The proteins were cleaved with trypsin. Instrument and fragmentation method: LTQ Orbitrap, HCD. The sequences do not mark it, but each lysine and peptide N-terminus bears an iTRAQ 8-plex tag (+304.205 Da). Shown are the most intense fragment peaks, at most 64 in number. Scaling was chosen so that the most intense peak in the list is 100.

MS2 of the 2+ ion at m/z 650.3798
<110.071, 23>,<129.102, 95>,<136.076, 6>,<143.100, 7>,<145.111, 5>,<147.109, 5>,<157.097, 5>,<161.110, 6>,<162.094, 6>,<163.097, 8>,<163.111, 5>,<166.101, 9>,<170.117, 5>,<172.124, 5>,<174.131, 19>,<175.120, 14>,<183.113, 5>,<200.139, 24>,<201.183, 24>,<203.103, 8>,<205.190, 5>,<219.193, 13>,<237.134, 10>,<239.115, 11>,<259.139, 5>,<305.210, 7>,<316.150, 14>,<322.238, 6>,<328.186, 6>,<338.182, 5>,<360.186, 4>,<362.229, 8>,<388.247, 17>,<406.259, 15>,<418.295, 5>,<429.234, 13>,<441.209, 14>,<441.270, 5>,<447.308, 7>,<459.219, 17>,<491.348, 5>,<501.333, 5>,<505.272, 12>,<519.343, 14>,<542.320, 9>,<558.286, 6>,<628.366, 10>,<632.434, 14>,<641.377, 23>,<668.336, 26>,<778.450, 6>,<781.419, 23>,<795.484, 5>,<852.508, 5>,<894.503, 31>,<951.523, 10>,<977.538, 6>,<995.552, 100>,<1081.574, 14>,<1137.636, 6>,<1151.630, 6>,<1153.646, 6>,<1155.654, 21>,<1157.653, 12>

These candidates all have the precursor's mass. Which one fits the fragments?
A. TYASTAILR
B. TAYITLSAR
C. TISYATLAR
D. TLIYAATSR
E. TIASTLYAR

Pick D, TLIYAATSR. b and y ions matched to peaks: 3 for A, 3 for B, 5 for C, 9 for D and 6 for E.

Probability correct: 0.95
Identified fragments: 136.076 = Imm-Y, 175.120 = y1, 305.210 = whole tag, 406.259 = b1, 491.348 = a2, 501.333 = b2-H2O, 505.272 = y5, 519.343 = b2, 632.434 = b3, 641.377 = precursor-H2O 2+, 668.336 = y6, 781.419 = y7, 795.484 = b4, 894.503 = y8